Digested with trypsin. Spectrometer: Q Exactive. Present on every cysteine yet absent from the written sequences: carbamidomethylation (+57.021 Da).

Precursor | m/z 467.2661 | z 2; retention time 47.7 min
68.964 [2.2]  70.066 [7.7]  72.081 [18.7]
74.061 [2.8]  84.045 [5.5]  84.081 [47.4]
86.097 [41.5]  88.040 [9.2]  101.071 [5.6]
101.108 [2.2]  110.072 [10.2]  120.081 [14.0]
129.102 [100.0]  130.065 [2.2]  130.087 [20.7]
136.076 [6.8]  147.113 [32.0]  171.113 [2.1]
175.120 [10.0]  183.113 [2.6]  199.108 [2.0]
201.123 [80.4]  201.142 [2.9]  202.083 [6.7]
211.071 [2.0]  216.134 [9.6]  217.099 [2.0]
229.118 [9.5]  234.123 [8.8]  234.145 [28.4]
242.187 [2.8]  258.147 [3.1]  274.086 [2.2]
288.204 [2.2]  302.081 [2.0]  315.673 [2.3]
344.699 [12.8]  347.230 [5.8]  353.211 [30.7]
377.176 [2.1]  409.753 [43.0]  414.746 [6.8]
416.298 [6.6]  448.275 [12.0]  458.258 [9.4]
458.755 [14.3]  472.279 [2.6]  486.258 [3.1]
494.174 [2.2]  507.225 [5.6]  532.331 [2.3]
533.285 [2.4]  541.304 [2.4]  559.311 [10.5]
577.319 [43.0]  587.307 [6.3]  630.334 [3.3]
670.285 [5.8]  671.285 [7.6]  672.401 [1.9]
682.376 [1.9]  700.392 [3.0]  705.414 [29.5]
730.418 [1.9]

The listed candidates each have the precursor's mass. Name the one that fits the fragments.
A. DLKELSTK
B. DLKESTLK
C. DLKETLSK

DLKETLSK, listed as C.

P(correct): 0.99
Ion assignments:
- y_1, 147.113
- y_2, 234.145
- y_3, 347.230
- y_4, 448.275
- y_5, 577.319
- y_6, 705.414
- y_6^2, 353.211
- y_7^2, 409.753
- b_2, 229.118
- b_4, 486.258
- b_5, 587.307
- b_6, 700.392
- y_1-H2O, 129.102
- y_1-NH3, 130.087
- y_2-H2O, 216.134
- y_5-H2O, 559.311
- y_6-NH3^2, 344.699
- b_6-H2O, 682.376
- a_1, 88.040
- a_2, 201.123
- precursor-H2O^2, 458.258
- precursor-NH3^2, 458.755
- internal LK, 242.187
- internal KE, 258.147
- internal LKET, 472.279
- imm T, 74.061
- imm E-H2O, 84.045
- imm K-NH3, 84.081
- imm L/I, 86.097
- imm K, 101.108